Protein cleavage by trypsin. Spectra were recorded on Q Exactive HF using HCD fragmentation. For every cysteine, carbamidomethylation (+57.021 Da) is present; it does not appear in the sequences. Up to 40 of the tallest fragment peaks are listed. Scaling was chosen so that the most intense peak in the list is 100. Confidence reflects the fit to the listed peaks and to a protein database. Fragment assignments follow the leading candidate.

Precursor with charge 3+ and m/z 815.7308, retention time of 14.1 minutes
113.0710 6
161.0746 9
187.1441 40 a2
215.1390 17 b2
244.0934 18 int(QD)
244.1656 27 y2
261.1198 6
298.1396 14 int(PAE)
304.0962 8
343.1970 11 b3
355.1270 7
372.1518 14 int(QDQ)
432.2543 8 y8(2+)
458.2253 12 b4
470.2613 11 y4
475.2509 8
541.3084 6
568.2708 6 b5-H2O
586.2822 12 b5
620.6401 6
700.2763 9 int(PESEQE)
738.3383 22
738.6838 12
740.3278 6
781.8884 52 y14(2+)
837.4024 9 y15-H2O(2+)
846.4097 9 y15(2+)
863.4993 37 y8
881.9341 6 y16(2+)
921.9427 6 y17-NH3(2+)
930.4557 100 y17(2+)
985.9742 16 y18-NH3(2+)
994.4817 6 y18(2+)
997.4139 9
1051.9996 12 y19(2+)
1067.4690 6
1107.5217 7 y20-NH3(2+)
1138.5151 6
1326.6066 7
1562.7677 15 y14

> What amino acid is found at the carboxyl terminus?
Lysine, written K.

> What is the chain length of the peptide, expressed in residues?
Number of residues: 22.

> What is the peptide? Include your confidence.
TLQDQPAEPESEQEPPKAPEPK, very strong